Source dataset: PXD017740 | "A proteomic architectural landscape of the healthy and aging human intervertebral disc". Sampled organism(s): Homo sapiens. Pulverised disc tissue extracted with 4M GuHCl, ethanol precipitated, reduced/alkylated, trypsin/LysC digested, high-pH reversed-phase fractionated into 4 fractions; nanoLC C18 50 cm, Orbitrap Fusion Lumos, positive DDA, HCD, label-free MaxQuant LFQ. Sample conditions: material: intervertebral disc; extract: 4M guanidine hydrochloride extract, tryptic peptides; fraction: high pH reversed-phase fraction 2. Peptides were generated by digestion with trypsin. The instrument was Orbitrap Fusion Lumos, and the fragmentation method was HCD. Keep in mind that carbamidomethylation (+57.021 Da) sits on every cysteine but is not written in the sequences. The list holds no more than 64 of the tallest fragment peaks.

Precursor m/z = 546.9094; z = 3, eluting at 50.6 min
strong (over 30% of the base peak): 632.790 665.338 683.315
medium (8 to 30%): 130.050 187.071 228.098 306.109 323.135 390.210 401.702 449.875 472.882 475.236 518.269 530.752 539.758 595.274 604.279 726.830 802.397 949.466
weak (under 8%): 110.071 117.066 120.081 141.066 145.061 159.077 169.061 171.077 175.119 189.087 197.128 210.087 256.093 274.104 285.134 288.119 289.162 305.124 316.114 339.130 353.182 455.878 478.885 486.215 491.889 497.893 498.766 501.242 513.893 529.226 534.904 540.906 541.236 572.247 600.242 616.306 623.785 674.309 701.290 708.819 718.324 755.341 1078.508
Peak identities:
175.12  y(1) +R
289.16  y(3) +GG
390.21  y(4) +T
518.27  y(5) +Q
665.34  y(6) +F
802.40  y(7) +H
401.70  y(7) 2+
949.47  y(8) +F
475.24  y(8) 2+
1078.51  y(9) +E
539.76  y(9) 2+
604.28  y(10) 2+ +E
632.79  y(11) 2+ +G
683.32  y(12) 2+ +T
455.88  y(12) 3+
726.83  y(13) 2+ +S
755.34  y(14) 2+ +G
187.07  b(2) +Q(+0.98)G
274.10  b(3) +S
501.24  y(5)-NH3
530.75  y(9)-H2O 2+
595.27  y(10)-H2O 2+
623.79  y(11)-H2O 2+
674.31  y(12)-H2O 2+
169.06  b(2)-H2O
256.09  b(3)-H2O
159.08  a(2)
540.91  prec-H2O 3+
541.24  prec-NH3 3+
117.07  internal-GS-CO
145.06  internal-GS
171.08  internal-ST-H2O
189.09  internal-ST
285.13  internal-FH
288.12  internal-TGE
316.11  internal-GEE
110.07  immonium H
120.08  immonium F
Leading candidate: Q(+0.98)GSTGEEFHFQTGGR
Assignment confidence: high
Mods: deamidation on Q1
Chemical formula: C69H99N21O26
Calculated mass: 1637.7070 Da
Intensity explained: 77%
Bond coverage: 13 of 14
Measured neutral mass: 1637.706 Da
Order not fixed by the main ion series: none